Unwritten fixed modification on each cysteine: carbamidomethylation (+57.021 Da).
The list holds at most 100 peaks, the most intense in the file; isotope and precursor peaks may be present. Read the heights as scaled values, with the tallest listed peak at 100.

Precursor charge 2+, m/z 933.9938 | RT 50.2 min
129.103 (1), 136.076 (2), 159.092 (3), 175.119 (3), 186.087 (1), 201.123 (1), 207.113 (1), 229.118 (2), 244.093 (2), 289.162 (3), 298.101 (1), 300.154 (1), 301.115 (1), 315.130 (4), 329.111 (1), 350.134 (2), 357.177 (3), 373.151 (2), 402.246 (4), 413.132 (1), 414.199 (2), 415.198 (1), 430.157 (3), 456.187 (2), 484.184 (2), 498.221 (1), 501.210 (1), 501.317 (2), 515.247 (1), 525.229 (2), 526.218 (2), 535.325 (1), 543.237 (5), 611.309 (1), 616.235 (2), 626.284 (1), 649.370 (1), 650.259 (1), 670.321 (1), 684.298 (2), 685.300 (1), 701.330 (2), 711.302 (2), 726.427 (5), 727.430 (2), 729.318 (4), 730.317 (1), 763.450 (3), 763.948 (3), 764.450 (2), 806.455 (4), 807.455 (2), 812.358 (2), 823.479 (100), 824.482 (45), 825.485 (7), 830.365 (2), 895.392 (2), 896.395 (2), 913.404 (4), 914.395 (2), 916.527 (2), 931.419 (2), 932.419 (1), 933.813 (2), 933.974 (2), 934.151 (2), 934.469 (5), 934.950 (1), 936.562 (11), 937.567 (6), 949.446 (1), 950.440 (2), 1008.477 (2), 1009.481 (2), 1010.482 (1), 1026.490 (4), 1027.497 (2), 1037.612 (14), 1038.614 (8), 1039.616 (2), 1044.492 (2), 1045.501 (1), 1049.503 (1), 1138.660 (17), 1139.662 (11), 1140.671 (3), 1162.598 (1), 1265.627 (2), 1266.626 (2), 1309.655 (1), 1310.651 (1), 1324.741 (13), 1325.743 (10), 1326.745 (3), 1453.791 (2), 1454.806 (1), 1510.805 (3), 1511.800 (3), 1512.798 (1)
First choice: LDQGEWTTLPPQVINR
Estimated probability: 0.99
Modifications: none
Elemental formula: C83H131N23O26
Error: +5.1 ppm
Share of listed intensity explained: 83%
Organism: Photorhabdus laumondii
Ion assignments: immonium W at 159.092, y1 at 175.119, int QG at 186.087, a2 at 201.123, b2 at 229.118, int DQ at 244.093, y2 at 289.162, int DQG at 301.115, int QGE at 315.130, b3 at 357.177, int GEW at 373.151, y3 at 402.246, b4 at 414.199, int DQGE at 430.157, int QGEW at 501.210, y4 at 501.317, a5 at 515.247, b5-H2O at 525.229, b5-NH3 at 526.218, int PPQVI at 535.325, b5 at 543.237, int PPQVIN at 649.370, a6 at 701.330, y6 at 726.427, y6 iso1 at 727.430, b6 at 729.318, b6 iso1 at 730.317, y7-NH3 at 806.455, y7-NH3 iso1 at 807.455, b7-H2O at 812.358, y7 at 823.479, y7 iso1 at 824.482, y7 iso2 at 825.485, b7 at 830.365, b8-H2O at 913.404, b8-NH3 at 914.395, b8 at 931.419, b8 iso1 at 932.419, y8 at 936.562, y8 iso1 at 937.567, b9-H2O at 1026.490, b9-H2O iso1 at 1027.497, y9 at 1037.612, y9 iso1 at 1038.614, y9 iso2 at 1039.616, b9 at 1044.492, b9 iso1 at 1045.501, y10 at 1138.660, y10 iso1 at 1139.662, y10 iso2 at 1140.671, y11 at 1324.741, y11 iso1 at 1325.743, y11 iso2 at 1326.745, y12 at 1453.791, y12 iso1 at 1454.806, y13 at 1510.805, y13 iso1 at 1511.800, y13 iso2 at 1512.798

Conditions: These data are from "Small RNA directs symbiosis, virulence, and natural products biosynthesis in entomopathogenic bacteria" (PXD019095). Taxonomy: Photorhabdus laumondii. The peptides result from digestion with trypsin. These spectra were measured on Q Exactive.